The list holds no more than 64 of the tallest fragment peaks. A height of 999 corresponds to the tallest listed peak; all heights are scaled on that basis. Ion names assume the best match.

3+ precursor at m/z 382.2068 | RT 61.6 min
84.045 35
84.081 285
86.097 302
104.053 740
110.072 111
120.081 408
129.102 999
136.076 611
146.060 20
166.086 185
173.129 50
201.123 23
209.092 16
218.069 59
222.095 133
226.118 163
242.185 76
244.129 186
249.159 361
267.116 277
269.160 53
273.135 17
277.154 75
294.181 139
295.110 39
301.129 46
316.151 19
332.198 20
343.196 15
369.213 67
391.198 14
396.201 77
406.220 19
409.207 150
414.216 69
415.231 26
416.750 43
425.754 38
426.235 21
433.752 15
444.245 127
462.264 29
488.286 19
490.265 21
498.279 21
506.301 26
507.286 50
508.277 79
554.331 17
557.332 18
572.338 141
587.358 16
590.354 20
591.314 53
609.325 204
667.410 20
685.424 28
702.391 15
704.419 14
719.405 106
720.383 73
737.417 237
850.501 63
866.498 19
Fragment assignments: 166.086 = y1 +F, 294.181 = y2 +K, 409.207 = y3 +D, 508.277 = y4 +V, 609.325 = y5 +T, 737.417 = y6 +K, 369.213 = y6^2, 850.501 = y7 +L, 425.754 = y7^2, 507.286 = y8^2 +Y, 295.110 = b2 +MY, 490.265 = b8^2, 277.154 = y2-17, 391.198 = y3-18, 591.314 = y5-18, 719.405 = y6-18, 416.750 = y7-18^2, 498.279 = y8-18^2, 267.116 = a2, 173.129 = int(TV-28), 201.123 = int(TV), 242.185 = int(LK), 244.129 = int(DK), 316.151 = int(TVD), 343.196 = int(VDK), 444.245 = int(KTVD), 84.081 = imm K-17, 86.097 = imm L/I, 104.053 = imm M, 120.081 = imm F, 136.076 = imm Y
Candidate sequences:
- MYLKTVDKF - firm, 99%
Formula: C54H85N11O14S
Source protein: Trafficking protein particle complex subunit 2 (TRAPPC2, P0DI81)
Measured neutral mass: 1143.599 Da
Residues the ladder does not order: none

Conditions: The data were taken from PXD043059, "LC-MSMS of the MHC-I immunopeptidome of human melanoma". Origin (species): Homo sapiens. Sample details: extract: MHC class I immunoprecipitated peptides. Proteolytic digestion was not part of the sample preparation. MS/MS acquired on orbitrap.